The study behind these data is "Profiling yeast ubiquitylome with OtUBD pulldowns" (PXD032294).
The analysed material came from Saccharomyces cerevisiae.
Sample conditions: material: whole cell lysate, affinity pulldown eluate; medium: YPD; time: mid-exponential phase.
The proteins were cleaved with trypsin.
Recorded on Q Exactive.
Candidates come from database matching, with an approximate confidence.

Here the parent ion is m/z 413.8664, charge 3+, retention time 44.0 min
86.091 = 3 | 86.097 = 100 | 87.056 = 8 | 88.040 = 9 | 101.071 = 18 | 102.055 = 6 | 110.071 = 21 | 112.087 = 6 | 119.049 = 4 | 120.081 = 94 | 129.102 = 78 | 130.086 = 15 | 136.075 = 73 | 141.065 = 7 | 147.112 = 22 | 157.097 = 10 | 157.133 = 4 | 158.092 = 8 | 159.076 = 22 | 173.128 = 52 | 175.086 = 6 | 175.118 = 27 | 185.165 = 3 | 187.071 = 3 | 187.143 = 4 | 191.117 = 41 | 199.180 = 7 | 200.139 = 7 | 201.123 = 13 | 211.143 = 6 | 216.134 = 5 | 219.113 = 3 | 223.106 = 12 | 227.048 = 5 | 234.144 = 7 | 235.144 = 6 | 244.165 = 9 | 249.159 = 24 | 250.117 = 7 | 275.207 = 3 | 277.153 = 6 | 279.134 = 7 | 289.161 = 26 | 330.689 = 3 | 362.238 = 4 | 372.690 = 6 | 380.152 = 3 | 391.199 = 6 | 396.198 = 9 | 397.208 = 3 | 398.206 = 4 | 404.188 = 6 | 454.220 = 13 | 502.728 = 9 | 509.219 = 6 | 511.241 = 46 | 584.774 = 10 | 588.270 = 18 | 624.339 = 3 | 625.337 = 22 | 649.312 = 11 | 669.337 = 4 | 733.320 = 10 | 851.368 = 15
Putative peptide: AFNYRPSN(deam)GGR [very strong]
Molecular formula: C53H78N18O17 | Matched intensity: 39% | Bond coverage: 8 of 10 | Protein: LAS seventeen-binding protein 3 (LSB3, P43603) | Protein positions: 215-225 | Organism: Saccharomyces cerevisiae | Observed mass: 1238.577 Da
Peak assignments:
86.091 = 3 unknown | 86.097 = 100 unknown | 87.056 = 8 imm N | 88.040 = 9 unknown | 101.071 = 18 unknown | 102.055 = 6 unknown | 110.071 = 21 unknown | 112.087 = 6 imm R-NH3 | 119.049 = 4 unknown | 120.081 = 94 imm F | 129.102 = 78 unknown | 130.086 = 15 unknown | 136.075 = 73 imm Y | 141.065 = 7 unknown | 147.112 = 22 unknown | 157.097 = 10 unknown | 157.133 = 4 unknown | 158.092 = 8 y(1)-NH3 | 159.076 = 22 unknown | 173.128 = 52 unknown | 175.086 = 6 unknown | 175.118 = 27 y(1) | 185.165 = 3 unknown | 187.071 = 3 unknown | 187.143 = 4 unknown | 191.117 = 41 a(2) | 199.180 = 7 unknown | 200.139 = 7 unknown | 201.123 = 13 unknown | 211.143 = 6 unknown | 216.134 = 5 unknown | 219.113 = 3 b(2) | 223.106 = 12 unknown | 227.048 = 5 unknown | 234.144 = 7 unknown | 235.144 = 6 unknown | 244.165 = 9 unknown | 249.159 = 24 unknown | 250.117 = 7 unknown | 275.207 = 3 unknown | 277.153 = 6 unknown | 279.134 = 7 unknown | 289.161 = 26 y(3) | 330.689 = 3 unknown | 362.238 = 4 unknown | 372.690 = 6 y(7)++ | 380.152 = 3 unknown | 391.199 = 6 unknown | 396.198 = 9 unknown | 397.208 = 3 unknown | 398.206 = 4 unknown | 404.188 = 6 y(4) | 454.220 = 13 y(8)++ | 502.728 = 9 y(9)-NH3++ | 509.219 = 6 unknown | 511.241 = 46 y(9)++ | 584.774 = 10 y(10)++ | 588.270 = 18 y(6) | 624.339 = 3 unknown | 625.337 = 22 unknown | 649.312 = 11 unknown | 669.337 = 4 unknown | 733.320 = 10 unknown | 851.368 = 15 unknown